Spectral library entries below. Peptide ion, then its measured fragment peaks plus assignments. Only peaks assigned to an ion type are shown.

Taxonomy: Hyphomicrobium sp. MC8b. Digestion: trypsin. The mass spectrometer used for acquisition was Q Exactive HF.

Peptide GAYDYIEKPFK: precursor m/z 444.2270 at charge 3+
1) 101.071 [36] a2
2) 120.081 [6] Imm-F
3) 129.066 [10] b2
4) 129.102 [20] y1-H2O
5) 130.086 [6] y1-NH3
6) 136.075 [100] Imm-Y
7) 147.112 [9] y1
8) 215.139 [6] int. IE-CO
9) 217.133 [7] int. PF-CO
10) 240.134 [12] int. EK-H2O
11) 243.133 [4] int. IE
12) 245.128 [7] int. PF
13) 251.102 [23] int. YD-CO
14) 258.145 [3] int. EK
15) 277.155 [3] y2-NH3
16) 279.097 [18] int. YD
17) 294.181 [6] y2
18) 373.223 [5] y3-H2O
19) 391.233 [29] y3
20) 392.179 [2] int. DYI
21) 519.331 [6] y4
22) 630.359 [3] y5-H2O
23) 648.370 [6] y5
24) 761.453 [6] y6
Estimated probability: 0.99